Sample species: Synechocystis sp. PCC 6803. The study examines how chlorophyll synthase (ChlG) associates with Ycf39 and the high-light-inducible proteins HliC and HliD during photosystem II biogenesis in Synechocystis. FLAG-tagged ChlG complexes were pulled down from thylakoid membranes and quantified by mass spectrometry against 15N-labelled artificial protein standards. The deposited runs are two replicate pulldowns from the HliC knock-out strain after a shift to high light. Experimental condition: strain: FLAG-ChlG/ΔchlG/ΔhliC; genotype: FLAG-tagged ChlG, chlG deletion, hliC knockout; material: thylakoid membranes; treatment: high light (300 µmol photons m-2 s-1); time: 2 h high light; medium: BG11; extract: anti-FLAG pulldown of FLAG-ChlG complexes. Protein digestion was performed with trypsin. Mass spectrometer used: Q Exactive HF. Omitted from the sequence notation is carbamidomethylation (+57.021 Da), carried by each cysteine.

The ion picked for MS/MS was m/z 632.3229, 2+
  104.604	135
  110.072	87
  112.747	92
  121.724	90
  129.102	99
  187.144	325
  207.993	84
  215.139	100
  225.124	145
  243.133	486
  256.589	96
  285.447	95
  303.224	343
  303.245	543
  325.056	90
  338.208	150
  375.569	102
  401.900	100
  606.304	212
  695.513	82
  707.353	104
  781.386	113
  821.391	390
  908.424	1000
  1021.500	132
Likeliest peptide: (ac)-VTLSNTSMVGGR
Posterior probability: 0.90
Elemental formula: C51H90N16O19S
Monoisotopic mass: 1262.6289 Da
Precursor mass error: +1.9 ppm
Explained intensity: 52%
Bond coverage: 5 of 11
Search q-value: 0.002
Assigned peaks: {"215.14": "a2", "225.12": "b2-H2O", "243.13": "b2", "338.21": "b3-H2O", "606.30": "y6", "707.35": "y7", "821.39": "y8", "908.42": "y9", "1021.50": "y10"}